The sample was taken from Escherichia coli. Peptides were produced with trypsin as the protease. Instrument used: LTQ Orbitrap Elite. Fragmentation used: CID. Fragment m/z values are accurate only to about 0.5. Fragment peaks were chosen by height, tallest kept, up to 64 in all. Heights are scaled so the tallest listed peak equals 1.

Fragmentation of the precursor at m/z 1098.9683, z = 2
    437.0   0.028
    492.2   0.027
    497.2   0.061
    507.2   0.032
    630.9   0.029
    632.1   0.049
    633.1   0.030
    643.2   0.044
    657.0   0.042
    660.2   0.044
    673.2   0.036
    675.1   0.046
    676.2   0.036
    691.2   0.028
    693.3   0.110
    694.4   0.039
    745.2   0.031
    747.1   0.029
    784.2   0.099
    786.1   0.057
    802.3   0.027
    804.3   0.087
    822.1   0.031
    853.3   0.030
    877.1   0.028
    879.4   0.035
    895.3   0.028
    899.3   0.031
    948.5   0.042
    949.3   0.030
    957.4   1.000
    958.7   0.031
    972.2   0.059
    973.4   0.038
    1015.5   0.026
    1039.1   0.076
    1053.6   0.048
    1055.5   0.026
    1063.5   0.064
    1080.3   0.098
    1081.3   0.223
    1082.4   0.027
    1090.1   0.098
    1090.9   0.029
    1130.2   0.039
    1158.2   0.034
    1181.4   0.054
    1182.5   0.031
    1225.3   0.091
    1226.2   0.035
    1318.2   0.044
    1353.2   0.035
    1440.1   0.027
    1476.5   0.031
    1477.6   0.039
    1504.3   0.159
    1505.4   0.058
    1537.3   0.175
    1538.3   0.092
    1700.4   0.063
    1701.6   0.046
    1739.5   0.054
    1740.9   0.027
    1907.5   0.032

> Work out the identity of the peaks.
437.0 y3; 632.1 a6; 675.1 y5-18; 693.3 y5; 694.4 y5 iso1; 822.1 y6; 957.4 y15^2+; 972.2 b9; 1039.1 y8; 1158.2 b10; 1225.3 y9; 1226.2 y9 iso1; 1318.2 b11; 1504.3 b13; 1505.4 b13 iso1; 1537.3 y12; 1538.3 y12 iso1; 1700.4 y13; 1907.5 b16

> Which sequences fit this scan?
[-17.0265]-QGDGRYPSQWC[+57.0215]GEQQFDR, probability 99%

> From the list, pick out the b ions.
b9, b10, b11, b13 and b16.

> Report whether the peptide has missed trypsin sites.
Yes, 1; the enzyme did not cut after R5.

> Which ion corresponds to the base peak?
The annotation at m/z 957.4 is y15^2+, which stands for the last 15 residues (GRYPSQWCGEQQFDR), charge 2+.

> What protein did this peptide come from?
Ribosomal RNA small subunit methyltransferase B (rsmB, Q8XEE5), residues 301 to 318.